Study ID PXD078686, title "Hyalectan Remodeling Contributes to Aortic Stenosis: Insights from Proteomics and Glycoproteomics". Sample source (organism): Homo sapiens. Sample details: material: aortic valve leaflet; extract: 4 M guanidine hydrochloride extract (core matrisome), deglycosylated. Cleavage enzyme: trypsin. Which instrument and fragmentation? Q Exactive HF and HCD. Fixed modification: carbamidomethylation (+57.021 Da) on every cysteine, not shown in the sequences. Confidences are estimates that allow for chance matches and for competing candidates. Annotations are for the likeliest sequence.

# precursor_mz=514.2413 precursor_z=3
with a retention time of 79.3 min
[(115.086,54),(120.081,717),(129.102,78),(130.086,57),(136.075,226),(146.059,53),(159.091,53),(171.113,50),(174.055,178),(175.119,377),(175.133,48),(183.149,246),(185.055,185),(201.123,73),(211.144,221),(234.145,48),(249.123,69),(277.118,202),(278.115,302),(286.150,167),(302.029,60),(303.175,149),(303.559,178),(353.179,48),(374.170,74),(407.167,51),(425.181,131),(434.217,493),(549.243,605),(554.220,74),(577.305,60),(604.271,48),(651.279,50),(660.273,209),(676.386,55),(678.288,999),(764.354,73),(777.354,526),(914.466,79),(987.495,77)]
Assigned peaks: 175.12 y1; 303.18 y2; 434.22 y3; 549.24 y4; 678.29 y5; 777.35 y6; 987.50 y8; 278.12 b2; 425.18 b3; 554.22 b4; 651.28 b5; 764.35 b6; 286.15 y2-NH3; 660.27 y5-H2O; 407.17 b3-H2O; 183.15 int. PL-CO; 211.14 int. PL; 249.12 int. FE-CO; 277.12 int. FE; 374.17 int. FEP; 120.08 immonium F; 159.09 immonium W
Sequence: SW(kyn)FEPLVEDMQR (fairly confident)
Matched intensity: 79% | Organism: Homo sapiens | Neutral mass: 1539.702 Da | Order not fixed by the main ion series: S1-W2